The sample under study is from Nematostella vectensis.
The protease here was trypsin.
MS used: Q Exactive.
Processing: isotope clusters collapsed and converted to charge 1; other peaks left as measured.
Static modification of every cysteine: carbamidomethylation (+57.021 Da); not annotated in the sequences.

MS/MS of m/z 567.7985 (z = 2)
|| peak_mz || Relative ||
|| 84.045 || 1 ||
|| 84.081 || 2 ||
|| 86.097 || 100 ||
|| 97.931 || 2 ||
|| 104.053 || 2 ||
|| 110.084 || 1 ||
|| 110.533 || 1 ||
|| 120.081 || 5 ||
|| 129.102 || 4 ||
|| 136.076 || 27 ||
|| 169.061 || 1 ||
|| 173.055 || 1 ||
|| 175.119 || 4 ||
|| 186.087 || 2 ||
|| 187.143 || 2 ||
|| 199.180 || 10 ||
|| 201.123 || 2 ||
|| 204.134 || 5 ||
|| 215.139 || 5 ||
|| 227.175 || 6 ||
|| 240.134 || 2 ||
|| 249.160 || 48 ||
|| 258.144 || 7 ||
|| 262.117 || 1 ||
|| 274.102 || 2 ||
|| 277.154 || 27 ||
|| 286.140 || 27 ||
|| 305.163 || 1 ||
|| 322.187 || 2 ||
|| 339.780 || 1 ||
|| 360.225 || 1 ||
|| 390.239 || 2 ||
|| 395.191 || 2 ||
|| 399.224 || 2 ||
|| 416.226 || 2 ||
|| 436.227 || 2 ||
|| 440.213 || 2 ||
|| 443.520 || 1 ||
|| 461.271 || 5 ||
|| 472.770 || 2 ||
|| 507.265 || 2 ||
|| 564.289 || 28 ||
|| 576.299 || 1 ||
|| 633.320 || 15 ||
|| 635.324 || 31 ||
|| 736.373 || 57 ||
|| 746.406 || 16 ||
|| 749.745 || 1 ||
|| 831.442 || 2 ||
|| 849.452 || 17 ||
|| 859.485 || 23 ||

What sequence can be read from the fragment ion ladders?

For precursor m/z 567.7985 and charge 2+: neutral mass 1133.582 Da.

y fragments, read from the C-terminus, starting with one water and one proton (19.018):
y1 175.119: +156.101 = R
y2 322.187: +147.068 = F
y3 436.227: +114.040 = N
y4 507.265: +71.038 = A
y5 564.289: +57.024 = G
y6 635.324: +71.035 = A
y7 736.373: +101.049 = T
y8 849.452: +113.079 = L/I
Last y ion to MH+: 285.14 = possibly E + R, or V + W

The b series is read from the N-terminus and starts from a proton (1.007):
b2 173.055: +172.048 = possibly D + G
b3 286.140: +113.085 = L/I
b4 399.224: +113.084 = L/I

So far the sequence reads {172.048}LLTAGANFR, with masses in place of the unread parts. L = Leu or Ile.

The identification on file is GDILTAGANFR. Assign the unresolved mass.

- GD: calculated 172.048, observed 172.048
Whole peptide: calculated 1133.583 Da, measured 1133.582.

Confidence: 99%
Marked peaks:
86.097	immonium L/I
120.081	immonium F
173.055	b2
175.119	y1
186.087	int. AN
187.143	int. LT-CO
199.180	int. IL-CO
215.139	int. LT
227.175	int. IL
258.144	a3
262.117	int. NF
286.140	b3
305.163	y2-NH3
322.187	y2
399.224	b4
416.226	y8-H2O²⁺
436.227	y3
472.770	y9-H2O²⁺
507.265	y4
564.289	y5
635.324	y6
736.373	y7
831.442	y8-H2O
849.452	y8